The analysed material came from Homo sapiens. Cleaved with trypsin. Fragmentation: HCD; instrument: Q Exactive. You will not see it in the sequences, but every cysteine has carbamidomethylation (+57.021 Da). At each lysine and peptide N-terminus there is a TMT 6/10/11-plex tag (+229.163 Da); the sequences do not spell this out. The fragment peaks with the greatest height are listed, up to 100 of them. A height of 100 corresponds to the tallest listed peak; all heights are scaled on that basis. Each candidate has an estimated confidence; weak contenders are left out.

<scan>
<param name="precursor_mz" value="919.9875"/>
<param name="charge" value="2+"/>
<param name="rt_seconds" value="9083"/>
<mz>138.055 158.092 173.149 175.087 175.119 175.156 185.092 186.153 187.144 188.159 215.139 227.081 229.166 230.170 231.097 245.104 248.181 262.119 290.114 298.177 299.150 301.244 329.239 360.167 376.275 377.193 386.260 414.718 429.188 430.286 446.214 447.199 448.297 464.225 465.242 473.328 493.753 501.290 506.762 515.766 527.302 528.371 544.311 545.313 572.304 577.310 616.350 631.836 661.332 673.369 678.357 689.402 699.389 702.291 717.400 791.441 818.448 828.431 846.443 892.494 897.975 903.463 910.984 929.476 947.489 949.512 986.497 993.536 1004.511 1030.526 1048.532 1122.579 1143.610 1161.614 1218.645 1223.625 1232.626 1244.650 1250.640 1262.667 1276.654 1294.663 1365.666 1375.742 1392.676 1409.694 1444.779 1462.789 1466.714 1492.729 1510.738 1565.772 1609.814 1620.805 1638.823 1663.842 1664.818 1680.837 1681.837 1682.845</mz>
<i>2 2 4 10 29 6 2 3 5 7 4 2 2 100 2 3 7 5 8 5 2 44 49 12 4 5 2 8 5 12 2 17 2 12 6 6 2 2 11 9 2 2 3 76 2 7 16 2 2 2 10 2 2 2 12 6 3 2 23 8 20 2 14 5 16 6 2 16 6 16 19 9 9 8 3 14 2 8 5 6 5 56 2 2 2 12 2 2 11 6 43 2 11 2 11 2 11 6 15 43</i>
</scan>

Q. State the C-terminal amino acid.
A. The residue is arginine (R).

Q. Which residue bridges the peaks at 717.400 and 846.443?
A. The two peaks differ by 129.043; this matches glutamate (E), residue mass 129.043.

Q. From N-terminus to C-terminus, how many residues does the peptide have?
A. Number of residues: 14.

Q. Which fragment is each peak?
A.
y1-NH3: 158.09
y1: 175.12
int TI-CO: 187.14
int TI: 215.14
tag ion: 230.17
int TE: 231.10
int SW[+15.9949]-CO: 262.12
int SW[+15.9949]: 290.11
a1: 301.24
b1: 329.24
y2-NH3: 360.17
y2: 377.19
b2: 430.29
y3-H2O: 446.21
y3-NH3: 447.20
y3: 464.23
b3-H2O: 527.30
b3: 545.31
y4: 577.31
b4: 616.35
y5-NH3: 661.33
y5: 678.36
a5: 689.40
b5-H2O: 699.39
b5: 717.40
y6: 791.44
a6: 818.45
b6-H2O: 828.43
b6: 846.44
y7: 892.49
precursor-H2O++: 910.98
b7-H2O: 929.48
b7: 947.49
y8: 993.54
b8-H2O: 1030.53
b8: 1048.53
y9: 1122.58
b9-H2O: 1143.61
b9: 1161.61
y10: 1223.63
b10-H2O: 1244.65
b10: 1262.67
y11-H2O: 1276.65
y11: 1294.66
b11: 1375.74
y12-NH3: 1392.68
y12: 1409.69
b12-H2O: 1444.78
b12: 1462.79
y13-H2O: 1492.73
y13: 1510.74

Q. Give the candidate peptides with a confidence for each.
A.
1. VTDATETTITISW[+15.9949]R (prob. 90%)

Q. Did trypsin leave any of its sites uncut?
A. None were missed.

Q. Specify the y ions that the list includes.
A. y1, y2, y3, y4, y5, y6, y7, y8, y9, y10, y11, y12 and y13.